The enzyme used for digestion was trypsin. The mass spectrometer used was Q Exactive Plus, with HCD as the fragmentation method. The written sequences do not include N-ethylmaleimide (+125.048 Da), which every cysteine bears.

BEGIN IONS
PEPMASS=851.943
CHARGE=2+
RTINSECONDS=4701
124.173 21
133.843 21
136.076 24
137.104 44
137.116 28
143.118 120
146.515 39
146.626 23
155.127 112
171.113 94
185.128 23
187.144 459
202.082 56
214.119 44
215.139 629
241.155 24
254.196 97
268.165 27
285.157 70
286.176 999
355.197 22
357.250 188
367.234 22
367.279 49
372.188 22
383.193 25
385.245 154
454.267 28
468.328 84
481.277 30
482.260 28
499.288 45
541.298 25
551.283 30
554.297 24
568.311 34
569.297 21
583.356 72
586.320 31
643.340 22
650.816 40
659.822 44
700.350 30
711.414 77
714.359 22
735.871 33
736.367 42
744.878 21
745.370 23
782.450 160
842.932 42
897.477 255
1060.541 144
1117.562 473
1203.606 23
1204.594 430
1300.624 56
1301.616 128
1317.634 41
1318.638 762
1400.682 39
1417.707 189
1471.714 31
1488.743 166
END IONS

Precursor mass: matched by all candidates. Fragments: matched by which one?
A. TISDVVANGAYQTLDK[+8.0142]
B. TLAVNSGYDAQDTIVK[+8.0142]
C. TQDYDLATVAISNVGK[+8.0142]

Chosen: B (TLAVNSGYDAQDTIVK[+8.0142]).

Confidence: 0.99
Peak identities: b(3) at 286.176 | y(12) at 1318.638 | b(2) at 215.139 | y(10) at 1117.562 | a(2) at 187.144 | y(11) at 1204.594 | y(8) at 897.477 | y(13) at 1417.707 | a(4) at 357.250 | y(14) at 1488.743 | y(7) at 782.450 | b(4) at 385.245 | y(9) at 1060.541 | y(12)-NH3 at 1301.616 | internal AV-CO at 143.118 | y(1) at 155.127 | y(2) at 254.196 | internal AV at 171.113 | y(4) at 468.328 | y(6) at 711.414 | y(5) at 583.356 | internal AVN at 285.157 | internal NS at 202.082 | y(12)-H2O at 1300.624 | y(3) at 367.279 | b(5) at 499.288 | internal VN at 214.119 | y(12) 2+ at 659.822 | y(14)-NH3 2+ at 736.367 | precursor-H2O 2+ at 842.932 | y(12)-H2O 2+ at 650.816 | y(13)-NH3 at 1400.682 | b(6)-H2O at 568.311 | y(14)-H2O 2+ at 735.871 | y(14)-NH3 at 1471.714 | b(6) at 586.320 | b(5)-H2O at 481.277 | y(13)-H2O 2+ at 700.350 | y(1)-H2O at 137.116 | b(5)-NH3 at 482.260 | b(3)-H2O at 268.165 | Y immonium at 136.076 | internal LA at 185.128 | b(7) at 643.340 | internal AVNS at 372.188 | b(4)-H2O at 367.234 | b(6)-NH3 at 569.297 | y(14) 2+ at 744.878